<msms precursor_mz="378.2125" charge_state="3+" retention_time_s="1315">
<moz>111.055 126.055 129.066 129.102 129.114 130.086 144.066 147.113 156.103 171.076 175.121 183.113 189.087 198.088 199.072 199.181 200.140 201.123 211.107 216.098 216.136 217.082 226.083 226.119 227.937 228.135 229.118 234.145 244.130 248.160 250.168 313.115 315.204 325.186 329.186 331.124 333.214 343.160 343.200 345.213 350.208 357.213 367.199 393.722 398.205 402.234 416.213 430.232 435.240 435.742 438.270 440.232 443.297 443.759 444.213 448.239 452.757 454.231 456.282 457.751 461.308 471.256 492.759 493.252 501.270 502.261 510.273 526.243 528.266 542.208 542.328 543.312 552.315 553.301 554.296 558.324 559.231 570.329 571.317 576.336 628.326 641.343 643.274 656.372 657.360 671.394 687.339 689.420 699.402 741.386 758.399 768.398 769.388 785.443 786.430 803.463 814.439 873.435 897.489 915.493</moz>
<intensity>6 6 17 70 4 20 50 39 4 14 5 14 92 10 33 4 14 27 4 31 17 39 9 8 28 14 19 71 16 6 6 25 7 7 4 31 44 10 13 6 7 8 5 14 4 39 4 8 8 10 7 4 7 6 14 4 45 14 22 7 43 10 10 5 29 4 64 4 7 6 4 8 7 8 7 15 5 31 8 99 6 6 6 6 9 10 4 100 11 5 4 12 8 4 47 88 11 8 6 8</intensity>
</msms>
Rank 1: IDTNLDKVSK
Certainty: 0.99
Other contenders: none
Modifications: none; Formula: C48H85N13O18; Calculated mass: 1131.6136 Da; Error: +1.9 ppm; Intensity explained: 72%; Taxon: Heterocephalus glaber; Precursor neutral mass: 1131.616 Da
Interpreted peaks: 129.102: y1-H2O, 130.086: y1-NH3, 147.113: y1, 189.087: internal-DT-CO, 198.088: internal-TN-H2O, 199.072: internal-DT-H2O, 200.140: internal-NL-CO, 201.123: a2, 211.107: b2-H2O, 216.098: internal-TN, 216.136: y2-H2O, 217.082: internal-DT, 228.135: internal-NL, 229.118: b2, 234.145: y2, 244.130: internal-DK, 313.115: internal-DTN-H2O, 315.204: y3-H2O, 331.124: internal-DTN, 333.214: y3, 343.160: internal-NLD, 343.200: internal-DKV, 345.213: y6++, 357.213: internal-LDK, 393.722: y7-NH3++, 402.234: y7++, 416.213: a4, 430.232: internal-DKVS, 443.297: y4-H2O, 443.759: y8-H2O++, 444.213: b4, 452.757: y8++, 456.282: internal-LDKV, 461.308: y4, 471.256: internal-NLDK, 501.270: y9-H2O++, 510.273: y9++, 558.324: y5-H2O, 576.336: y5, 689.420: y6, 786.430: y7-NH3, 803.463: y7

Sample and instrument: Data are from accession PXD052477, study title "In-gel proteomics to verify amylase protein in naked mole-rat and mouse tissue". Species in the dataset: Mus musculus and Heterocephalus glaber. The sample: extract: in-gel tryptic digest. Proteins were cut into peptides with trypsin. MS/MS on Orbitrap Exploris 480, fragmentation by HCD.